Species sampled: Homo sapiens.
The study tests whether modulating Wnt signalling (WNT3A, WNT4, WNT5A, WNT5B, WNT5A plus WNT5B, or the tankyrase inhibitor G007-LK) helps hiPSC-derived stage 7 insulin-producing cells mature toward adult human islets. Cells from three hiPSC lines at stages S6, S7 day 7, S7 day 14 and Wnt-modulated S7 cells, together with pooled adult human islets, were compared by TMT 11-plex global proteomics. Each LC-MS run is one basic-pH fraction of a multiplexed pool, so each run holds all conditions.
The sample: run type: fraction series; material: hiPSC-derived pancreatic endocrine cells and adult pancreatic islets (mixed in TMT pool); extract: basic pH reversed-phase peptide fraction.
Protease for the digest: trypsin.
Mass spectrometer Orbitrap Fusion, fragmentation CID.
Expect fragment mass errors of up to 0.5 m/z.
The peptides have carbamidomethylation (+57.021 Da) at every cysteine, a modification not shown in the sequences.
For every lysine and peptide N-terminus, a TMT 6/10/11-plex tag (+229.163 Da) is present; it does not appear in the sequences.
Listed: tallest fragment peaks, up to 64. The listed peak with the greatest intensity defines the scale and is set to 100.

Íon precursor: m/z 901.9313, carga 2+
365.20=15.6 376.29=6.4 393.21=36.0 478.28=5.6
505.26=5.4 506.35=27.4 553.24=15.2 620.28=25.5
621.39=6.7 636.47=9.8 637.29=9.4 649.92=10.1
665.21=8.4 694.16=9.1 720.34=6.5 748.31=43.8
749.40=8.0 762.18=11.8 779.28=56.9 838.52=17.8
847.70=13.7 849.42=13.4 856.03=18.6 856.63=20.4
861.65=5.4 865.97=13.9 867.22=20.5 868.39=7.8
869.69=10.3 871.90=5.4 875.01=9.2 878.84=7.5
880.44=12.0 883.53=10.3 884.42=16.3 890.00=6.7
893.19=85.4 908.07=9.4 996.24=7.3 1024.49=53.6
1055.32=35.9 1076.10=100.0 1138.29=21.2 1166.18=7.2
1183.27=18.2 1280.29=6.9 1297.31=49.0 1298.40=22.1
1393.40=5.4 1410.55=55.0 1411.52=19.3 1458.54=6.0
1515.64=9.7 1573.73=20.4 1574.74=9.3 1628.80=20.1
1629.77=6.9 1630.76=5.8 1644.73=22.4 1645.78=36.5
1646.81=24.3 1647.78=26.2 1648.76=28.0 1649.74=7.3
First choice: YLNQFENCCGLR - 99%
Elemental formula: C74[13C]4H120N21[15N]O23S2
Calculated mass: 1801.8443 Da
Mass error: +2.1 ppm
Explained intensity: 52%
Bonds covered: 11 of 11
Peak labels: 365.20 [a1], 393.21 [b1], 478.28 [a2], 505.26 [y4], 506.35 [b2], 620.28 [b3], 621.39 [b3 iso1], 665.21 [y5], 720.34 [a4], 748.31 [b4], 749.40 [b4 iso1], 762.18 [y6-NH3], 779.28 [y6], 893.19 [parent-H2O(2+)], 908.07 [y7], 1024.49 [b6], 1055.32 [y8], 1138.29 [b7], 1183.27 [y9], 1297.31 [y10], 1393.40 [y11-NH3], 1410.55 [y11], 1411.52 [y11 iso1], 1458.54 [b9], 1515.64 [b10], 1628.80 [b11], 1629.77 [b11 iso1]